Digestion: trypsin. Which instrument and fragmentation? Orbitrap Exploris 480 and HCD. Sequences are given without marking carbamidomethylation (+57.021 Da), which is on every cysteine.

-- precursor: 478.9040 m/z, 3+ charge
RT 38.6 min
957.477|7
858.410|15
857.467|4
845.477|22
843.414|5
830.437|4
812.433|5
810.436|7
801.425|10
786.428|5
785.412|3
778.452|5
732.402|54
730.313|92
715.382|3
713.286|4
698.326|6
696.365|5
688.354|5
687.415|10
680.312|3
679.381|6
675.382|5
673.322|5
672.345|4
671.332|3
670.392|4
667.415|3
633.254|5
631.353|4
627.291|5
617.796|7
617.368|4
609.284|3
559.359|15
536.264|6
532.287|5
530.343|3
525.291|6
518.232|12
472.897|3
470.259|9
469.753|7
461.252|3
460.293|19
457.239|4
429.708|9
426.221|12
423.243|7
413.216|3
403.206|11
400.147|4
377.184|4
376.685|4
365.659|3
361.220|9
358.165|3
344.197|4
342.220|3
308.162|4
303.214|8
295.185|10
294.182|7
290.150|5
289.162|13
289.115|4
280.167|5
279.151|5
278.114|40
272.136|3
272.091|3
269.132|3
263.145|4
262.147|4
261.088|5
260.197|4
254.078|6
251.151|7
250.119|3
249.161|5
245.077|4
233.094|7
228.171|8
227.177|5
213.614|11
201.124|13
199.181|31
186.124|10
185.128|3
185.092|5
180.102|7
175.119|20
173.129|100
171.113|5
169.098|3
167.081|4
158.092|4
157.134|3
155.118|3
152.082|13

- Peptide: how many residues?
  12 residues long.

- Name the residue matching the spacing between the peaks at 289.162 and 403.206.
  The separation is 114.044, consistent with asparagine (N) at residue mass 114.043.

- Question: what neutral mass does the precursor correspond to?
  1433.690 Da, found by subtracting 1.00728 from the m/z and multiplying the difference by 3.

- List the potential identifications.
  SLYNVKPDDNNR
Confidence: 99%

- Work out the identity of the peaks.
  a2+ (173.129), y6+ (730.313), y1+ (175.119), y7+ (858.410), b2+ (201.124), y2+ (289.162), y4+ (518.232), y3+ (403.206), y7++ (429.708), y8+ (957.477), y10++ (617.796), y9++ (536.264), y5+ (633.254), int(YNV) (377.184), y6-NH3+ (713.286), y1-NH3+ (158.092), b6-H2O++ (344.197), y6++ (365.659), precursor-H2O+++ (472.897), y2-NH3+ (272.136), y10-NH3++ (609.284)